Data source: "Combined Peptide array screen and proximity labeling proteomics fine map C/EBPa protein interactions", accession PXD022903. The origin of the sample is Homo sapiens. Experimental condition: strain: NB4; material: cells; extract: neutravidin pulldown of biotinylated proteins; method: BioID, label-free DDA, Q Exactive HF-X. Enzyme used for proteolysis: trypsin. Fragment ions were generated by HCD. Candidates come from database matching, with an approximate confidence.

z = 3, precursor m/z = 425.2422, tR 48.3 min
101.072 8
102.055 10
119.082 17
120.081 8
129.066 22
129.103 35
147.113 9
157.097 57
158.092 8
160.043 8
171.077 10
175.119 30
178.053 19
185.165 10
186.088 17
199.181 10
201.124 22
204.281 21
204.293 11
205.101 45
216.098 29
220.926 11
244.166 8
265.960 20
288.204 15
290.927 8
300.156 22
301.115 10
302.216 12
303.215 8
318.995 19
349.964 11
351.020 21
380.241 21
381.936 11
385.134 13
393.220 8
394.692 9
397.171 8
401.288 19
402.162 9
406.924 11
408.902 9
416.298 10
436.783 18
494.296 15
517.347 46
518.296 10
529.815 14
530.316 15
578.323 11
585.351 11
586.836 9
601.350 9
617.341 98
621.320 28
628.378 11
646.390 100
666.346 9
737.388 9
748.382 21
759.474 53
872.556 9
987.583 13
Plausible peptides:
- TNADIIETLRK - 0.99
Calculated monoisotopic mass: 1272.7038 Da
Precursor mass error: +0.8 ppm
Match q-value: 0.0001
Protein match: Myocyte-specific enhancer factor 2D (MEF2D, Q14814)
Position in protein: 80-90
Organism: Homo sapiens
Observed mass: 1272.705 Da
Order not fixed by the main ion series: none
Labelled peaks:
mz,ion
102.055,immonium E
129.103,y_1-H2O
147.113,y_1
216.098,b_2
300.156,ADI internal
301.115,NAD internal
303.215,y_2
380.241,y_6 2+
385.134,b_4-NH3
402.162,b_4
416.298,y_3
436.783,y_7 2+
494.296,y_8 2+
517.347,y_4
529.815,y_9 2+
530.316,y_9 2+ iso1
578.323,y_10-NH3 2+
586.836,y_10 2+
628.378,y_5-H2O
646.390,y_5
759.474,y_6
872.556,y_7
987.583,y_8